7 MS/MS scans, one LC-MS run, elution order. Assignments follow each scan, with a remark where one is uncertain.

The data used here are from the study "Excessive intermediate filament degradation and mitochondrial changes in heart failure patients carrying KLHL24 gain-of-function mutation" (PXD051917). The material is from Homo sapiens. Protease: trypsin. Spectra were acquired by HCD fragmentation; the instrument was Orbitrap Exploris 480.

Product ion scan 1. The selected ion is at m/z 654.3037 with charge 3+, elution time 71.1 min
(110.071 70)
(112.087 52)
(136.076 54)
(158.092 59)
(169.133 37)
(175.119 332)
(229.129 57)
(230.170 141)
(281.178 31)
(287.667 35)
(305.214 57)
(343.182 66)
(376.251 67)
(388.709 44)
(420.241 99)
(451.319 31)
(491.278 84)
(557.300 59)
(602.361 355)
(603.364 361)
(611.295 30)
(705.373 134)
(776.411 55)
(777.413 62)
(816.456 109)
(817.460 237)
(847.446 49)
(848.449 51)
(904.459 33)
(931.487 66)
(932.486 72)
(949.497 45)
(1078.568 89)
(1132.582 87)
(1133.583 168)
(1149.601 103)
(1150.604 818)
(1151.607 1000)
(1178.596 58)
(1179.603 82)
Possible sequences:
1. [TMTpro]-N[Deamidated]HQLYC[Carbamidomethyl]NDC[Carbamidomethyl]YLR, 0.60
Fragment ions: Imm-H at 110.071, Imm-R-NH3 at 112.087, Imm-Y at 136.076, y1-NH3 at 158.092, y1 at 175.119, tag ion at 305.214, b3++ at 343.182, b1 at 420.241, b2 at 557.300, y4 at 611.295

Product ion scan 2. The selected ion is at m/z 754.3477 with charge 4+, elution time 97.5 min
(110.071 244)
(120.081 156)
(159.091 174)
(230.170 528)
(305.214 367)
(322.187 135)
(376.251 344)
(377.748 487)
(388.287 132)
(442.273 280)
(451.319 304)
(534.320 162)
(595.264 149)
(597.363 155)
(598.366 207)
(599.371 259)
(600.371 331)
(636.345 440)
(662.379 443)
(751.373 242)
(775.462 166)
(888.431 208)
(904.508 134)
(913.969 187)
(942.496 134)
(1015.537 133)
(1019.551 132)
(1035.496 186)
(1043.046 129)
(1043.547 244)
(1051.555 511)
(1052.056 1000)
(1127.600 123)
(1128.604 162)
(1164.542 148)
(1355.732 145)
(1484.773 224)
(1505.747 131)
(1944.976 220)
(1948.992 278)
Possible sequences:
1. [TMTpro]-HTC[Carbamidomethyl]EQGDGVGPYGWEFHDGLSFGR isolated at M+2, 0.90
Calculated monoisotopic mass: 3011.3581 Da
Bonds covered: 7 of 23
Fragment ions: Imm-H at 110.071, Imm-F at 120.081, Imm-W at 159.091, tag ion at 305.214, b1 at 442.273, b8++ at 595.264, y6 at 636.345, y7 at 751.373, y8 at 888.431, y9 at 1035.496, y10 at 1164.542

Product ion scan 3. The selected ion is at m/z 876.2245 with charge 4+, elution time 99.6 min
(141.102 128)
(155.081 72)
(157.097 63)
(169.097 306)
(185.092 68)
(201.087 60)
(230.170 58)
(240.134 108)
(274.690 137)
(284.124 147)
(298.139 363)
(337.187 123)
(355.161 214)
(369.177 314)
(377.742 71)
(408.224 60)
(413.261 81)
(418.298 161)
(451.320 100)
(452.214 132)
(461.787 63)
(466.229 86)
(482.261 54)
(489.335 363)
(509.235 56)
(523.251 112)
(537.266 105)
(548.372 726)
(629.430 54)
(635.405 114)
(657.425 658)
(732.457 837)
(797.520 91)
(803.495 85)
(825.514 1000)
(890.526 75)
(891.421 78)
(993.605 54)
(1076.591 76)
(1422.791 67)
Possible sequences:
1. [TMTpro]-LAPAPAPAEATGAPGEAPAPAAELGESAPSPK[TMTpro], 0.90
Calculated monoisotopic mass: 3500.8648 Da
Bonds covered: 13 of 31
Fragment ions: int(AP-CO) at 141.102, int(PG) at 155.081, int(PS-CO) at 157.097, int(AP) at 169.097, int(PS) at 185.092, int(AE) at 201.087, int(APA) at 240.134, y2++ at 274.690, int(PGE) at 284.124, int(PAE) at 298.139, int(APAP) at 337.187, int(APGE) at 355.161, int(APAE) at 369.177, int(PAPAA) at 408.224, b1 at 418.298, y1 at 451.320, int(PGEAP) at 452.214, int(PAPAE) at 466.229, int(PAAEL) at 482.261, b2 at 489.335, int(PGEAPA) at 523.251, int(PAPAEA) at 537.266, y2 at 548.372, a4 at 629.430, y3 at 635.405, b4 at 657.425, y4 at 732.457, a6 at 797.520, y5 at 803.495, b6 at 825.514, y6 at 890.526, b8 at 993.605, y8 at 1076.591, b13 at 1422.791

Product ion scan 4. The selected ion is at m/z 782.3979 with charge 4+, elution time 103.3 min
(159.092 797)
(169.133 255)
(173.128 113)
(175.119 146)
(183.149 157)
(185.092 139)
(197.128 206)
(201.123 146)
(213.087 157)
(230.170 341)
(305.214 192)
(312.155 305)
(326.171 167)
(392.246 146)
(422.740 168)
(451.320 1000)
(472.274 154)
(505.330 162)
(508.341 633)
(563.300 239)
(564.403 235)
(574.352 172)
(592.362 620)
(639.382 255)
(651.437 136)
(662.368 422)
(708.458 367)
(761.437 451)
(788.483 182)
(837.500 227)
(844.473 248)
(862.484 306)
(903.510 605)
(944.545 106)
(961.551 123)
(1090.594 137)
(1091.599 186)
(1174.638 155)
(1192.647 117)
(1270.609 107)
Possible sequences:
1. [TMTpro]-SLSPVDPVEPISNSEPSMNSDMGK[TMTpro] isolated at M+1, 0.90
Calculated monoisotopic mass: 3124.5554 Da
Bonds covered: 9 of 23
Fragment ions: tag ion at 305.214, int(PVD) at 312.155, int(PVE) at 326.171, b1 at 392.246, y1 at 451.320, b2 at 505.330, y2 at 508.341, b3-H2O at 574.352, b3 at 592.362, y3 at 639.382, b5 at 788.483, b6 at 903.510, y9 at 1270.609

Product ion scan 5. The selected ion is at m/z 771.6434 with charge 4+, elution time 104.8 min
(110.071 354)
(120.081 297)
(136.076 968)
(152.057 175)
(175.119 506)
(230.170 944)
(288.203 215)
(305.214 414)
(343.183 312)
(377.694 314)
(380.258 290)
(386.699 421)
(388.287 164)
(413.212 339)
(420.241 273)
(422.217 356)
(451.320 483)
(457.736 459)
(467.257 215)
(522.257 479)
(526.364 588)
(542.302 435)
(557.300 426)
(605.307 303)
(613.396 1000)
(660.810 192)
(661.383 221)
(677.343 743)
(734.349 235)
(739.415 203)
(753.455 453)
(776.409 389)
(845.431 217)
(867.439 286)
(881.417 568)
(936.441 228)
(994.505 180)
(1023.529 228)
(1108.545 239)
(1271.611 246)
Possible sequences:
1. [TMTpro]-EAGDVC[Carbamidomethyl]YADVQK[TMTpro]DGVGMVEYLR isolated at M+1, 0.90
Calculated monoisotopic mass: 3081.5397 Da
Bonds covered: 7 of 21
Fragment ions: Imm-Y at 136.076, y1 at 175.119, y2 at 288.203, tag ion at 305.214, b4 at 677.343, b5 at 776.409, y7 at 867.439, b6 at 936.441, y9 at 1023.529

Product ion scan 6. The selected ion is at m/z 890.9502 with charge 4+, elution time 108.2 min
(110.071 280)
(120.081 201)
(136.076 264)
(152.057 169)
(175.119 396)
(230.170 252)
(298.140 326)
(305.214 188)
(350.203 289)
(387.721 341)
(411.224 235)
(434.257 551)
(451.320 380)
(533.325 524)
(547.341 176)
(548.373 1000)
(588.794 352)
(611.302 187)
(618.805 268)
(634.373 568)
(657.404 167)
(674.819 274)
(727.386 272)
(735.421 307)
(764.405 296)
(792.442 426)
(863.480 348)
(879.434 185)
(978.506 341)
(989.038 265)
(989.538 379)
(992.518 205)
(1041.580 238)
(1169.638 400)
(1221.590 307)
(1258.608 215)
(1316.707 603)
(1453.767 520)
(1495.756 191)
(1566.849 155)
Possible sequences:
1. [TMTpro]-EVTTGADSNGEMSPAELLHFQQQQALQVAR isolated at M+1, 0.98
Calculated monoisotopic mass: 3558.7697 Da
Bonds covered: 15 of 29
Fragment ions: Imm-H at 110.071, Imm-F at 120.081, y1 at 175.119, int(PAE) at 298.140, tag ion at 305.214, int(PAEL) at 411.224, b1 at 434.257, b2 at 533.325, b3 at 634.373, y6 at 657.404, y12++ at 727.386, b4 at 735.421, b5 at 792.442, b6 at 863.480, b7 at 978.506, y17++ at 989.038, y17++ isotope at 989.538, y9 at 1041.580, y10 at 1169.638, y11 at 1316.707, y12 at 1453.767, y13 at 1566.849

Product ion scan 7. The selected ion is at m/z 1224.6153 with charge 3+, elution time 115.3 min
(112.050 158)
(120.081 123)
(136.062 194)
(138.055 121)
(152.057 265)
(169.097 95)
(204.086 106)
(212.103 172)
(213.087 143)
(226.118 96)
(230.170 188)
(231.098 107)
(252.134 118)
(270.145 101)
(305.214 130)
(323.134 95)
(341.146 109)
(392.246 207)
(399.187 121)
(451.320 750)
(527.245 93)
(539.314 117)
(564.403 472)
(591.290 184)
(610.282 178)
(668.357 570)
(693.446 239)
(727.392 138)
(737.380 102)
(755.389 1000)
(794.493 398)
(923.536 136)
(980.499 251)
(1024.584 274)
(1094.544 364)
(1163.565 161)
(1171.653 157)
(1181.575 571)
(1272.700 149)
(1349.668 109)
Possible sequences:
1. [TMTpro]-SFESPQNSPATEQTIFDSQTFTETELK[TMTpro] isolated at M+1, 0.99
Calculated monoisotopic mass: 3669.8183 Da
Bonds covered: 16 of 26
Fragment ions: Imm-F at 120.081, int(PA) at 169.097, int(TE-H2O) at 213.087, int(PQ) at 226.118, int(TE) at 231.098, int(PAT-H2O) at 252.134, int(PAT) at 270.145, tag ion at 305.214, b1 at 392.246, int(PATE) at 399.187, y1 at 451.320, int(PATEQ) at 527.245, b2 at 539.314, y2 at 564.403, b3 at 668.357, y3 at 693.446, a4 at 727.392, b4-H2O at 737.380, b4 at 755.389, y4 at 794.493, y5 at 923.536, b6 at 980.499, y6 at 1024.584, b7 at 1094.544, b8-H2O at 1163.565, y7 at 1171.653, b8 at 1181.575, y8 at 1272.700, b10 at 1349.668